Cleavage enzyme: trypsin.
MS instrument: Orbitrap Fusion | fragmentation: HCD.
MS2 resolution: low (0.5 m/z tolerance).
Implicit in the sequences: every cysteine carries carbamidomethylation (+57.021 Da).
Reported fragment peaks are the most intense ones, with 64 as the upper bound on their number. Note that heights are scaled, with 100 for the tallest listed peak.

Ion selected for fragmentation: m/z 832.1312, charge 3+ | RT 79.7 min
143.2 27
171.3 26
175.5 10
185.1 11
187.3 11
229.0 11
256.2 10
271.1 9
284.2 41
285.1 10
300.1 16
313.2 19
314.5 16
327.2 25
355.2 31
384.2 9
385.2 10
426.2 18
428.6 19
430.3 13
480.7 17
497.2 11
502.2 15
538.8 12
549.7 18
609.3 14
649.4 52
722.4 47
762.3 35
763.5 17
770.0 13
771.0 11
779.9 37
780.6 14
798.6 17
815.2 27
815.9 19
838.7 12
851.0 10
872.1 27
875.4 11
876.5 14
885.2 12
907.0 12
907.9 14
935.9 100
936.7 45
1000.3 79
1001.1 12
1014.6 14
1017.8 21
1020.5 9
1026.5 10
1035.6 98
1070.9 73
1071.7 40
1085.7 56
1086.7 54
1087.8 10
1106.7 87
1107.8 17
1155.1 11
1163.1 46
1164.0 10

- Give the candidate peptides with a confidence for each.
  AVIAAAQGALADGRIPYTEALGLPR
Est. probability: 99%

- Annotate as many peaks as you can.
  y3 385.2, y13²⁺ 722.4, y14²⁺ 779.9, y15²⁺ 815.2, y17²⁺ 907.0, y18²⁺ 935.9, y21²⁺ 1070.9, y23²⁺ 1163.1, b2 171.3, b3 284.2, b4 355.2, b5 426.2, b6 497.2, y6-NH3 609.3, a2 143.2, a3 256.2, a4 327.2

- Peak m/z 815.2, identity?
  m/z 815.2 is y15²⁺: the last 15 residues (ADGRIPYTEALGLPR), charge 2+.

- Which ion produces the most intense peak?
  Ion y18²⁺ is the peak at m/z 935.9: the last 18 residues (GALADGRIPYTEALGLPR), charge 2+.

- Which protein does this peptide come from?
  8-amino-7-oxononanoate synthase (KEC54_20620, A0AAX3WBD7), residues 51 to 75; it is shared, with other genes numbering 2.